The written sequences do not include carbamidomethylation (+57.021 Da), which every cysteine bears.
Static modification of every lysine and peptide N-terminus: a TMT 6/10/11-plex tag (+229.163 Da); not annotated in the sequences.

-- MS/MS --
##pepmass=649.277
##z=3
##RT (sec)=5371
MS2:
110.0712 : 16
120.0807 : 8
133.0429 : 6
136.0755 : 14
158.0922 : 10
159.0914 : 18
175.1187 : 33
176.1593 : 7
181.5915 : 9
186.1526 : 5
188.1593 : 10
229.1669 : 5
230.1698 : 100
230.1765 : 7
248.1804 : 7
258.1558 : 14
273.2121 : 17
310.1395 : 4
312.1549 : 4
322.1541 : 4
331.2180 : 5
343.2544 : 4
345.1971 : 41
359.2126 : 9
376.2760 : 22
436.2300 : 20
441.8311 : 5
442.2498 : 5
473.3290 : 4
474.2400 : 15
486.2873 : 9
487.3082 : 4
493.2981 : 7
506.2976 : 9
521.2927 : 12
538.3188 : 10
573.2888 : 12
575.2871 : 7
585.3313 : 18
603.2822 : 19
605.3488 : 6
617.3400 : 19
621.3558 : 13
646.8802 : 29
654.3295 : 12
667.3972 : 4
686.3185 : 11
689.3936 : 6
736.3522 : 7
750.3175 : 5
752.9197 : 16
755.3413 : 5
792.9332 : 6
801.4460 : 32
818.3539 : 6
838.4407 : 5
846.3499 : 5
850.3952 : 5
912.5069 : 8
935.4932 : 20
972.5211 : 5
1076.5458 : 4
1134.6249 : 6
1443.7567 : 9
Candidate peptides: {"EDEM[Oxidation]CWNYHGGFR": "almost certain"}
Mods: oxidation on M4 | Monoisotopic mass: 1944.8086 Da | Matched intensity: 42% | Bonds covered: 9 of 12 | Measured neutral mass: 1944.809 Da | Order not shown by the fragments: C5-W6, G10-F12
Matched peaks: 175.1187 (y1), 436.2300 (y4), 573.2888 (y5), 736.3522 (y6), 850.3952 (y7), 359.2126 (b1), 474.2400 (b2), 603.2822 (b3), 750.3175 (b4), 158.0922 (y1-NH3), 686.3185 (b4-CH4SO), 846.3499 (b5-CH4SO), 331.2180 (a1), 575.2871 (a3), 110.0712 (immonium H), 120.0807 (immonium F), 133.0429 (immonium C(cam)), 136.0755 (immonium Y), 159.0914 (immonium W), 230.1698 (intact tag)

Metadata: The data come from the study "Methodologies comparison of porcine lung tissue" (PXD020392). The sample was obtained from Sus scrofa domesticus. Sample conditions: material: lung tissue; tmt mix: control and hydrogen sulfide inhalation lung samples; fraction: fraction 4. Proteins were subjected to digestion with trypsin. Data were collected with HCD fragmentation on Orbitrap Fusion Lumos.